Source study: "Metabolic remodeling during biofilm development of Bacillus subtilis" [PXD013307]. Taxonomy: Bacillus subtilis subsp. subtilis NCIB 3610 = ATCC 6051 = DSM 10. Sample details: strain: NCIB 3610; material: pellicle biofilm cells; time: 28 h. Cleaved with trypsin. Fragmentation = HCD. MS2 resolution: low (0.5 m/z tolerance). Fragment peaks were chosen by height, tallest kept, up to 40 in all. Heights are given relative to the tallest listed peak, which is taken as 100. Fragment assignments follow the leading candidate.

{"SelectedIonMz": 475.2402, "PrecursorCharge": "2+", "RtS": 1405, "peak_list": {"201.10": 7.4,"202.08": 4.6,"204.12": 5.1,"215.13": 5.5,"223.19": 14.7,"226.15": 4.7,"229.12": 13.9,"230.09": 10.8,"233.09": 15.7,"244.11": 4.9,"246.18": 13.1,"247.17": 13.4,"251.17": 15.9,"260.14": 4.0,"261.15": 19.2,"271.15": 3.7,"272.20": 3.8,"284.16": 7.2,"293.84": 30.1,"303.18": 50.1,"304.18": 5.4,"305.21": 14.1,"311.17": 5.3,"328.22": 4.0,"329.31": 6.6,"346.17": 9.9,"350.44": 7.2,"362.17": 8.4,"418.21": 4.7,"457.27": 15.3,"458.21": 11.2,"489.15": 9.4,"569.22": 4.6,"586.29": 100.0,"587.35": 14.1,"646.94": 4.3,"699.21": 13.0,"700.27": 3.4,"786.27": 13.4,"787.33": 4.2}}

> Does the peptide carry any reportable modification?
Nope.

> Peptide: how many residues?
Residues: 8.

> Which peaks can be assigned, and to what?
[(223.19, "a2"), (233.09, "b2-H2O"), (251.17, "b2"), (293.84, "y5++"), (303.18, "y2"), (346.17, "b3-H2O"), (418.21, "y3"), (489.15, "y4"), (569.22, "y5-NH3"), (586.29, "y5"), (587.35, "y5 iso1"), (699.21, "y6"), (700.27, "y6 iso1"), (786.27, "y7"), (787.33, "y7 iso1")]

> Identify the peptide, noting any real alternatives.
  YSLPADQR (very high)

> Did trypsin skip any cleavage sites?
Missed cleavages: none.

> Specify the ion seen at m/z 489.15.
You are looking at y4 at m/z 489.15, which corresponds to the last 4 residues (ADQR), charge 1+.